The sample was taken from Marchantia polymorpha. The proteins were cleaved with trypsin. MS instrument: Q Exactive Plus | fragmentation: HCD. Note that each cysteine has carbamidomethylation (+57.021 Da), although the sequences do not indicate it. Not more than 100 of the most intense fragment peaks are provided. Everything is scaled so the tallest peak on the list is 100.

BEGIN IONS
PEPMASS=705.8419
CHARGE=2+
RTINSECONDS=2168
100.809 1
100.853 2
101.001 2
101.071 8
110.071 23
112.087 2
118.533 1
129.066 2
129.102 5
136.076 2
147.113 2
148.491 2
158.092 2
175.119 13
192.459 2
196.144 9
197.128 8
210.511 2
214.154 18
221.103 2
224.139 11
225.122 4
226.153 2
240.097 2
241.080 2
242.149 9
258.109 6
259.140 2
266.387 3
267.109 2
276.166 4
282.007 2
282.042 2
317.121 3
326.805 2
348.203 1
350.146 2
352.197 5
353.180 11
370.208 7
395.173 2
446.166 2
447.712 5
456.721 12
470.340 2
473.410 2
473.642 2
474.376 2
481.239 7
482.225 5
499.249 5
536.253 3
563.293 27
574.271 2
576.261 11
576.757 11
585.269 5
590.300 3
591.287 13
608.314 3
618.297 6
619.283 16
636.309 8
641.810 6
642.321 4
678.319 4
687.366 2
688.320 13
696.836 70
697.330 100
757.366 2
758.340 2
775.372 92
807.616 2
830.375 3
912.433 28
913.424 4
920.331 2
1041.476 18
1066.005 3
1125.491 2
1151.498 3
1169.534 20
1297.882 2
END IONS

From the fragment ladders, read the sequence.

Precursor record: m/z 705.8419 | charge 2+ | neutral mass 1409.669 Da.

Take water plus a proton (19.018) as the start and read the y series from the C-terminus:
y1 175.119: +156.101 = R
y2 276.166: +101.047 = T
y4 563.293: +287.127 = a gap, perhaps M + R, or T + W
y5 678.319: +115.026 = D
y6 775.372: +97.053 = P
y7 912.433: +137.061 = H
y8 1041.476: +129.043 = E
y9 1169.534: +128.058 = Q
From: last y ion; to: whole peptide (MH+); difference: 241.14 = a gap, perhaps L/I + Q

b series, reading in from the N-terminus, initial value a proton (1.007):
b2 242.149: +241.142 = a gap, perhaps L/I + Q
b3 370.208: +128.059 = Q
b4 499.249: +129.041 = E
b5 636.309: +137.060 = H

These singly charged ions give only part of the sequence: {241.142}QEHPD{287.127}TR.

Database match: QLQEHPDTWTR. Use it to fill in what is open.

QL weighs 241.143, for the gap of 241.142.
TW weighs 287.127, for the gap of 287.127.
Its calculated mass is 1409.669 Da, and the precursor gives 1409.669.

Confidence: 0.99
Assigned peaks: 101.071 a1, 110.071 Imm-H, 112.087 Imm-R-NH3, 158.092 y1-NH3, 175.119 y1, 214.154 a2, 224.139 b2-H2O, 225.122 b2-NH3, 240.097 QE-H2O internal, 242.149 b2, 258.109 QE internal, 259.140 y2-NH3, 267.109 EH internal, 276.166 y2, 350.146 HPD internal, 352.197 b3-H2O, 353.180 b3-NH3, 370.208 b3, 447.712 y7-H2O^2, 456.721 y7^2, 481.239 b4-H2O, 482.225 b4-NH3, 499.249 b4, 563.293 y4, 576.261 y9-H2O^2, 576.757 y9-NH3^2, 585.269 y9^2, 608.314 a5, 618.297 b5-H2O, 619.283 b5-NH3, 636.309 b5, 641.810 y10^2, 678.319 y5, 696.836 p-H2O^2, 697.330 p-NH3^2, 757.366 y6-H2O, 758.340 y6-NH3, 775.372 y6, 830.375 b7-H2O, 912.433 y7, 1041.476 y8, 1169.534 y9